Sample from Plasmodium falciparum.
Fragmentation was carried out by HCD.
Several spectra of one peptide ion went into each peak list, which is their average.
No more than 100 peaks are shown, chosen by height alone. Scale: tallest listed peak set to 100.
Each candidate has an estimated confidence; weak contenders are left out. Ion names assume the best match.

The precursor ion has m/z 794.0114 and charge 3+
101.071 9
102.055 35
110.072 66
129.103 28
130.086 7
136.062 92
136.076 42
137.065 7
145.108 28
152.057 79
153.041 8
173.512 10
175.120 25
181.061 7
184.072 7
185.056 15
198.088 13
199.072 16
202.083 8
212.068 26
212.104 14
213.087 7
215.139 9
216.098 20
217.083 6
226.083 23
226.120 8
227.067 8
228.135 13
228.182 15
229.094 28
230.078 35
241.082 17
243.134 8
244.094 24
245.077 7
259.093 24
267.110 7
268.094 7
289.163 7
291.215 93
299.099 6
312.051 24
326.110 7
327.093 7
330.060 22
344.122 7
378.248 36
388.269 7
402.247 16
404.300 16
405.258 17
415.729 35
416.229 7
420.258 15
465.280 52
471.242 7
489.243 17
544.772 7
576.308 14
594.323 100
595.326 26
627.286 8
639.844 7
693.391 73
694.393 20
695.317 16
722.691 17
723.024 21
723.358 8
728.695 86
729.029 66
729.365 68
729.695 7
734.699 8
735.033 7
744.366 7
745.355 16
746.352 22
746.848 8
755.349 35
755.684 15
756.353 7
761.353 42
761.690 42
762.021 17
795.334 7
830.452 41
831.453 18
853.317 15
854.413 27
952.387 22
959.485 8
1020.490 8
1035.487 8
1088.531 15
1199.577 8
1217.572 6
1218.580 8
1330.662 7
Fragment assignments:
101.071	immonium Q
102.055	immonium E
110.072	immonium H
145.108	whole tag
291.215	y1
378.248	y2
415.729	y6 2+
416.229	y6 2+ 13C
465.280	y3
471.242	internal VIEE
489.243	b3
544.772	y8 2+
576.308	y4-H2O
594.323	y4
595.326	y4 13C
693.391	y5
694.393	y5 13C
761.353	prec-H3PO4 3+
761.690	prec-H3PO4 3+ 13C
762.021	prec-H3PO4 3+ 13C2
830.452	y6
831.453	y6 13C
853.317	b6-H3PO4
952.387	b7-H3PO4
959.485	y7
1088.531	y8
1199.577	y9-H2O
1217.572	y9
1218.580	y9 13C
1330.662	y10
Sequences that fit:
1. [+144.1021]-SQES[+79.9663]S[+79.9663]QVIEEEHVESSK[+144.1021] (prob. 90%)
Elemental formula: C86[13C]6H152N24[15N]2O43P2
Calculated mass: 2379.0124 Da
Matched intensity: 40%
Bond coverage: 11 of 16